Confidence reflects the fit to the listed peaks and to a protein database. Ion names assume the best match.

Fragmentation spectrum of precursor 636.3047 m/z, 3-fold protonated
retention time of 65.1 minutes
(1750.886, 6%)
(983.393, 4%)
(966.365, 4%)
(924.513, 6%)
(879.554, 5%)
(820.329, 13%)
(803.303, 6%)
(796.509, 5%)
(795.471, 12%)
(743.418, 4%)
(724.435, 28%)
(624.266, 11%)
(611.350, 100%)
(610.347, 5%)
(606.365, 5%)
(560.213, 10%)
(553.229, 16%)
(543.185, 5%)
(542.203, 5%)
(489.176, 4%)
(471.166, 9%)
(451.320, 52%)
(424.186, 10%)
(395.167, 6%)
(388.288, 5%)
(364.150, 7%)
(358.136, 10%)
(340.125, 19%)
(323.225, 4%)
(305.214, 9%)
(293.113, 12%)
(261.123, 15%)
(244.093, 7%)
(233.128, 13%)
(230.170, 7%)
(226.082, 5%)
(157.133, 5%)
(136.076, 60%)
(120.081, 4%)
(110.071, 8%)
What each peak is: 451.320 y1 +K(tmtpro) | 611.350 y2 +C(cam) | 724.435 y3 +L | 795.471 y4 +A | 924.513 y5 +E | 244.093 b2 +EN | 358.136 b3 +N | 489.176 b4 +M | 560.213 b5 +A | 820.329 b7 +PY | 983.393 b8 +Y | 226.082 b2-H2O | 340.125 b3-H2O | 471.166 b4-H2O | 542.203 b5-H2O | 543.185 b5-NH3 | 803.303 b7-NH3 | 966.365 b8-NH3 | 233.128 int. PY-CO | 261.123 int. PY | 293.113 int. YE | 364.150 int. YEA | 424.186 int. PYY | 553.229 int. PYYE | 624.266 int. PYYEA | 136.076 imm. Y | 305.214 cleaved tag
Best hit: ENNMAPYYEALC(cam)K(tmtpro)
Posterior probability: 99%
Elemental formula: C77[13C]7H128N18[15N]2O26S2
Mass error: -0.2 ppm
Explained intensity: 87%
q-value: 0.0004
Protein's organism: Rattus norvegicus
Precursor neutral mass: 1905.892 Da

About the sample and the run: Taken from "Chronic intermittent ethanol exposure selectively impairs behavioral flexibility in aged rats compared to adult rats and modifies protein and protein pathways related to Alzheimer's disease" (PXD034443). The sample was sourced from Rattus norvegicus. Recorded for this sample: material: hippocampus; time: young adult (8 weeks old at start); tmt mix: ethanol gavage and water gavage rats; fraction: 17. For digestion, trypsin was used. The mass spectrometer used for acquisition was Q Exactive HF.